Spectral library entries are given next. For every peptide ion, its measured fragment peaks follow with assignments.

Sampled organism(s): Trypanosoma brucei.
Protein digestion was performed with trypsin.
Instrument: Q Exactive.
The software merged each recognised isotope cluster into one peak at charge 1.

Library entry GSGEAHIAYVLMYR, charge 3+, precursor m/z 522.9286
101.072 5
102.056 7 E immonium
104.053 3 M immonium
110.072 29 H immonium
116.071 3
117.066 13 a_2
120.081 14
127.051 3 b_2-H2O
129.103 18
130.066 3
130.087 11
133.043 3
136.076 47 Y immonium
141.103 5
143.118 7
145.061 12 b_2
147.113 7
156.102 4
157.097 3
157.134 4
158.092 6 y_1-NH3
159.077 4
159.092 6
169.134 4
171.113 8
173.129 4
175.119 39 y_1
183.113 6
185.165 22
187.072 7
187.144 12
197.129 3
201.124 100
209.104 8
213.160 15
215.139 8
217.137 3
223.156 5
229.119 19
230.115 4
235.145 3
242.150 6
249.160 4
251.150 4
267.114 4
274.187 8
299.172 3
321.157 9 y_2-NH3
322.189 5 int. AHI
328.187 6
338.183 15 y_2
367.172 7
370.707 3
387.272 9
395.167 9 int. GEAH
415.187 3
416.218 9
418.205 8
469.223 39 y_3
498.308 4
508.253 26
515.334 13
517.311 9
531.291 12
539.219 5 b_6
582.309 67 y_4
590.325 8
595.281 4
603.347 6
616.381 7
621.336 8
628.420 5
652.304 5 b_7
661.371 5
681.378 15 y_5
685.438 50
689.401 5
694.351 9
702.374 9
705.334 6 b_8-H2O
716.428 5
723.342 13 b_8
731.405 12
758.414 8
758.421 7
796.469 8
811.372 6
814.480 74
829.378 5
830.486 21
844.441 20 y_6
873.420 9
886.408 14 b_9
904.600 7
915.478 36 y_7
930.528 7
985.472 4 b_10
1028.561 20 y_8
1401.731 4
1422.719 9 y_12
P(correct): 0.99